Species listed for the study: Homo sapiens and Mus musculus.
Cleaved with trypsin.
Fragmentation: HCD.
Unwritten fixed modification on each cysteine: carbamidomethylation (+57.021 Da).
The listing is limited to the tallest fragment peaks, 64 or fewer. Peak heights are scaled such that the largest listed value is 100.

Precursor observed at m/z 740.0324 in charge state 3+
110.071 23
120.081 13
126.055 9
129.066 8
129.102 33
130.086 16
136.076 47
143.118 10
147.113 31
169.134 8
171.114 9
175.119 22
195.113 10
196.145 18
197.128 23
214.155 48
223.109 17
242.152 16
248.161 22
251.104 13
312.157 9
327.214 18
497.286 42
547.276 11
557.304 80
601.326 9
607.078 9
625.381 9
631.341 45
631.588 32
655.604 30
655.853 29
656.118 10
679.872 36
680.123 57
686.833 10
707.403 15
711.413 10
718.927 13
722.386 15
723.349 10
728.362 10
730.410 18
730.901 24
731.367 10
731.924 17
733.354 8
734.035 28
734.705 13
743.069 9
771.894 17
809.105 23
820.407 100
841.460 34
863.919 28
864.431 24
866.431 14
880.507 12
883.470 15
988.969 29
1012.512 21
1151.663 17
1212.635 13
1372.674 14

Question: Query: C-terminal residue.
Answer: The residue is lysine (K).

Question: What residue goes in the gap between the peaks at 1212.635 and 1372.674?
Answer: Peak-to-peak difference 160.039; matches cysteine (C) with carbamidomethylation, residue mass 160.031.

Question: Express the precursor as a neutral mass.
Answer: With 1.00728 as the proton mass, (m/z − 1.00728) × 3 = 2217.075 Da.

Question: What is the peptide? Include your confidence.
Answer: QISYSPGICSIEHQQEITK
Chance of being right: 99%
Other candidates: none

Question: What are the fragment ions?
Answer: {"imm(H)": 110.07, "y1-H2O": 129.10, "y1-NH3": 130.09, "imm(Y)": 136.08, "y1": 147.11, "a2": 214.16, "b2": 242.15, "y2": 248.16, "b3-NH3": 312.16, "y5-NH3": 601.33, "y11++": 686.83, "b7": 733.35, "precursor-H2O+++": 734.04, "y13++": 771.89, "y14++": 820.41, "y15++": 863.92, "y7-NH3": 866.43, "y7": 883.47, "y17++": 988.97, "y8": 1012.51, "y10": 1212.64, "y11": 1372.67}